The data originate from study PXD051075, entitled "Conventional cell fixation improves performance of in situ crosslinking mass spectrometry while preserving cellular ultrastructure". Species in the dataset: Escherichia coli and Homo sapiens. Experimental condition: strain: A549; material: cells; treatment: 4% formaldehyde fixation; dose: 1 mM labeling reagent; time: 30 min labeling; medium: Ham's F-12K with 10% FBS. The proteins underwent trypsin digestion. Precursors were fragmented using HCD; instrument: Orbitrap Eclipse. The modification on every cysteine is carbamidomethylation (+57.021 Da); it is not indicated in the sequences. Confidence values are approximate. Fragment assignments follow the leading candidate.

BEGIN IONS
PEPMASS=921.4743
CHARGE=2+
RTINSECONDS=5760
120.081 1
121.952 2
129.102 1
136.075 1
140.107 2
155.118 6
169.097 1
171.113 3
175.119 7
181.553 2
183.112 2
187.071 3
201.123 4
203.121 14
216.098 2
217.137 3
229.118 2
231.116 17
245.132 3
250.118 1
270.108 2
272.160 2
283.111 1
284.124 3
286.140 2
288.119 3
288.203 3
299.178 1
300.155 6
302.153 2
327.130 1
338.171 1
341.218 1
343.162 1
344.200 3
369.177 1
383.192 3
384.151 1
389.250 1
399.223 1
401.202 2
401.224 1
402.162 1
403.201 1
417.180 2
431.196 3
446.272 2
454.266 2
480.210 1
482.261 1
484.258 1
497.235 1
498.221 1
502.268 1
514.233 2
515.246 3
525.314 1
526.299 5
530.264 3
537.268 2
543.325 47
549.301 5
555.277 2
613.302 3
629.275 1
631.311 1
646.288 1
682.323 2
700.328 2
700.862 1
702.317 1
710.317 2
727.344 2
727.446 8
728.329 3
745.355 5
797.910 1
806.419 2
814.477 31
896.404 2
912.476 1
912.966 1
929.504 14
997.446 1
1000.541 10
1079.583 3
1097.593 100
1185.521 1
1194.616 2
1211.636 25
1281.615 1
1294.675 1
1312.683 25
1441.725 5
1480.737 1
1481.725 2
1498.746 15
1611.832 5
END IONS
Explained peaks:
* 175.119 = y1
* 288.203 = y2
* 389.250 = y3
* 446.272 = y4
* 543.325 = y5
* 727.446 = y6
* 814.477 = y7
* 929.504 = y8
* 1000.541 = y9
* 1097.593 = y10
* 549.301 = y10(2+)
* 1211.636 = y11
* 1312.683 = y12
* 1441.725 = y13
* 1498.746 = y14
* 1611.832 = y15
* 806.419 = y15(2+)
* 231.116 = b2
* 344.200 = b3
* 401.224 = b4
* 530.264 = b5
* 631.311 = b6
* 745.355 = b7
* 525.314 = y5-H2O
* 526.299 = y5-NH3
* 1079.583 = y10-H2O
* 1194.616 = y11-NH3
* 1294.675 = y12-H2O
* 1480.737 = y14-H2O
* 1481.725 = y14-NH3
* 797.910 = y15-NH3(2+)
* 613.302 = b6-H2O
* 728.329 = b7-NH3
* 1281.615 = b12-H2O
* 203.121 = a2
* 502.268 = a5
* 912.476 = precursor-H2O(2+)
* 912.966 = precursor-NH3(2+)
* 169.097 = int(PA)
* 171.113 = int(LG)
* 187.071 = int(GE)
* 216.098 = int(TN)
* 217.137 = int(ML-CO)
* 245.132 = int(ML)
* 270.108 = int(GET-H2O)
* 272.160 = int(SK[Propionyl])
* 284.124 = int(PAD)
* 288.119 = int(GET)
* 300.155 = int(LGE)
* 302.153 = int(MLG)
* 401.202 = int(LGET)
* 402.162 = int(GETN)
* 431.196 = int(MLGE)
* 555.277 = int(PADSK[Propionyl])
Top candidate: VMLGETNPADSK[Propionyl]PGTIR (0.90)
Mods: propionylation on K12; Elemental formula: C78H132N22O27S; Calculated mass: 1840.9353 Da; Intensity explained: 85%; Cleavages seen: 15 of 16; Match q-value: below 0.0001